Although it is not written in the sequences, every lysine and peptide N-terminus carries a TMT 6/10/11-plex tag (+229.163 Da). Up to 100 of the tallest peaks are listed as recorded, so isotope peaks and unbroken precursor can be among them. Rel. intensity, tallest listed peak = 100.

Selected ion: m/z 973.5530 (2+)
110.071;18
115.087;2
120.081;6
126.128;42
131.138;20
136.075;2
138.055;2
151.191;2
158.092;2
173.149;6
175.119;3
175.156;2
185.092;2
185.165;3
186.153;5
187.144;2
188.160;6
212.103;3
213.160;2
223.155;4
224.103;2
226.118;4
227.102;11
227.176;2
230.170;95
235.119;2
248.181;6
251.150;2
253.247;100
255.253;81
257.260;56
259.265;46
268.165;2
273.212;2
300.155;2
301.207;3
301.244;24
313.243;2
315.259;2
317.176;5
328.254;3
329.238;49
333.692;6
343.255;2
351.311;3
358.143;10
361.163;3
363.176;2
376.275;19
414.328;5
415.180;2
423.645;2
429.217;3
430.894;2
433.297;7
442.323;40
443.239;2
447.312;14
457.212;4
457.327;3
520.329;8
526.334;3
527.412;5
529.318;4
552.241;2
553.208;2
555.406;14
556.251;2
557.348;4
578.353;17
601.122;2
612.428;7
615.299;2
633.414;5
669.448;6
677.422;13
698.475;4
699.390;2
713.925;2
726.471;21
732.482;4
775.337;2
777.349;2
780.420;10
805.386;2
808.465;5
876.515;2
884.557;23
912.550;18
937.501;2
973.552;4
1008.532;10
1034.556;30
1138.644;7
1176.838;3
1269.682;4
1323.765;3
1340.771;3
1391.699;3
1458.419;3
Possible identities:
  VLLGGGWPEMVMAK (prob. 0.99)
Calculated monoisotopic mass: 1945.0935 Da
Error: -1.1 ppm
Share of listed intensity explained: 49%
Protein's organism: Pisum sativum
Order not fixed by the main ion series: none
Peaks accounted for:
* 126.13 = tag reporter
* 131.14 = tag reporter
* 230.17 = whole tag
* 301.24 = a1
* 329.24 = b1
* 358.14 = int PEM
* 376.28 = y1
* 414.33 = a2
* 442.32 = b2
* 447.31 = y2
* 457.21 = int PEMV
* 527.41 = a3
* 555.41 = b3
* 578.35 = y3
* 612.43 = b4
* 669.45 = b5
* 677.42 = y4
* 698.48 = a6
* 726.47 = b6
* 808.47 = y5
* 884.56 = a7
* 912.55 = b7
* 937.50 = y6
* 973.55 = precursor++
* 1034.56 = y7
* 1138.64 = b9
* 1269.68 = b10
* 1391.70 = y11

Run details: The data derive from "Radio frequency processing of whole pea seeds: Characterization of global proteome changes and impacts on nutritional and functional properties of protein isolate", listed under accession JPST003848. Source species: Lathyrus oleraceus subsp. oleraceus. Sample conditions: material: seed protein isolate. The peptides result from digestion with trypsin. The mass spectrometer used for acquisition was Q Exactive.